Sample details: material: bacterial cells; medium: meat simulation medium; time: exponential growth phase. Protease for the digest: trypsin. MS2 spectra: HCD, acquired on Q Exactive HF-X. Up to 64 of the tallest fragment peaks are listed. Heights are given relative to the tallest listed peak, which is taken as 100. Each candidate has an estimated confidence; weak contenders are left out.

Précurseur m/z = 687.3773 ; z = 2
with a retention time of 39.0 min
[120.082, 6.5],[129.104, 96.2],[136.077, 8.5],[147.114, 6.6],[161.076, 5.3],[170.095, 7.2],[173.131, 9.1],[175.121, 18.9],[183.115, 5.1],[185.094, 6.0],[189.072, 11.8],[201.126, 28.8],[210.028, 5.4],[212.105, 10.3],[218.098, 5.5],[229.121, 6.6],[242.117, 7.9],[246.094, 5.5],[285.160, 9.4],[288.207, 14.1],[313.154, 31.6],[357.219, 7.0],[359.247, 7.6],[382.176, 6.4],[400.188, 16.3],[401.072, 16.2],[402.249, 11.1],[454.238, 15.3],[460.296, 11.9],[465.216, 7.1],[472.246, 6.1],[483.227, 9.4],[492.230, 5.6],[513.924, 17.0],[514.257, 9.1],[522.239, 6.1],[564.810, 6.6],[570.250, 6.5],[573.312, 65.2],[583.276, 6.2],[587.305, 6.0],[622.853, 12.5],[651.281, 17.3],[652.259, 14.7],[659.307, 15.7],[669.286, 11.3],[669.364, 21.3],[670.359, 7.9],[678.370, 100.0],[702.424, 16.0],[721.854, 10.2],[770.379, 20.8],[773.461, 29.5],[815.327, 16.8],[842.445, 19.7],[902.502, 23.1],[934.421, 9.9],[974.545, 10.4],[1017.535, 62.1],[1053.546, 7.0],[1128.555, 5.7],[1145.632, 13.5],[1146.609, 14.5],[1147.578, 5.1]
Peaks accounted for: 175.121: y1 | 288.207: y2 | 359.247: y3 | 460.296: y4 | 702.424: y6 | 773.461: y7 | 902.502: y8 | 1017.535: y9 | 1145.632: y10 | 622.853: y11 2+ | 229.121: b2 | 357.219: b3 | 472.246: b4 | 564.810: y10-NH3 2+ | 454.238: b4-H2O | 583.276: b5-H2O | 201.126: a2 | 678.370: p-H2O 2+
Top candidate: EVKDEAELTALR (confident)
Error: +14.7 ppm
Intensity explained: 38%
Bond coverage: 10 of 11
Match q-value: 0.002
Neutral mass: 1372.740 Da